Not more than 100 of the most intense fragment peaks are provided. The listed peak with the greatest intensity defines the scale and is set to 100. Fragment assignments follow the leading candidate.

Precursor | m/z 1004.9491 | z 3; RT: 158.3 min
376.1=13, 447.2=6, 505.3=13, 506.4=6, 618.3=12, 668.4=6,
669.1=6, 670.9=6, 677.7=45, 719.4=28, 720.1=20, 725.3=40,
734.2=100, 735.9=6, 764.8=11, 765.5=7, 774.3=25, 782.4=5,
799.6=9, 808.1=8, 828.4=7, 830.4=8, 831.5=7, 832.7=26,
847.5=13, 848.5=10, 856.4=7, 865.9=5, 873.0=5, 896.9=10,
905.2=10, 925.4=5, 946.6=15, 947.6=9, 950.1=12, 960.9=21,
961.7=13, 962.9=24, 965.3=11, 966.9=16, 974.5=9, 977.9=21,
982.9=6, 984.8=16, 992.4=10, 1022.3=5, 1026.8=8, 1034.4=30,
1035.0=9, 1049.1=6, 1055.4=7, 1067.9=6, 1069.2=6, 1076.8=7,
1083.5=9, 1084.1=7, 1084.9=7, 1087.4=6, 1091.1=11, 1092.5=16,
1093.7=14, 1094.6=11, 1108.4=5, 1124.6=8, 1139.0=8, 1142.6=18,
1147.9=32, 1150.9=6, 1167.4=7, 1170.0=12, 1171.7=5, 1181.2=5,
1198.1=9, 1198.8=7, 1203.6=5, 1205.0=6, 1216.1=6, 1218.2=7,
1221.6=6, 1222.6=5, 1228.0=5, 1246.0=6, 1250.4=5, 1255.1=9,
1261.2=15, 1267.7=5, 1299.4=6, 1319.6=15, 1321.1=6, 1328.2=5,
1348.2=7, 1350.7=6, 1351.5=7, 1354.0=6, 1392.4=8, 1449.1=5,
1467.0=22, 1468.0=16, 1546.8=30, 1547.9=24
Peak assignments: 376.1 (y1); 505.3 (y2); 618.3 (y3); 719.4 (y4); 847.5 (y5); 946.6 (y6); 1221.6 (y8); 1350.7 (y9); 725.3 (y10^2+); 1546.8 (y11); 799.6 (b3); 1354.0 (b9); 677.7 (b9^2+); 1467.0 (b10); 734.2 (b10^2+); 896.9 (b13^2+); 960.9 (b14^2+); 1034.4 (b15^2+); 1083.5 (b16^2+); 1147.9 (b17^2+); 1198.1 (b18^2+); 1255.1 (b19^2+); 1319.6 (b20^2+); 1203.6 (y8-H2O); 774.3 (y11^2+ or b11-NH3^2+); 830.4 (y12^2+ or y5-NH3); 947.6 (y6 13C); 1222.6 (y8 13C); 1468.0 (b10 13C); 1547.9 (y11 13C)
Call: [TMT6plex]-VLK[TMT6plex]PLLSGSIPVEQFVQTLEK[TMT6plex] (confident, 99%)
Chemical formula: C132[13C]12H241N28[15N]3O37
Calculated mass: 3011.8243 Da
Error: +0.4 ppm
Share of listed intensity explained: 49%
Bonds covered: 13 of 20
Protein: Integrator complex subunit 9 (INTS9, Q9NV88)
Organism: Homo sapiens
Neutral mass: 3011.825 Da

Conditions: The analysed material came from Homo sapiens. Sample details: fraction: 17. Proteolytic enzyme: trypsin. MS instrument: Orbitrap Fusion Lumos | fragmentation: CID. MS2 resolution: low (0.5 m/z tolerance).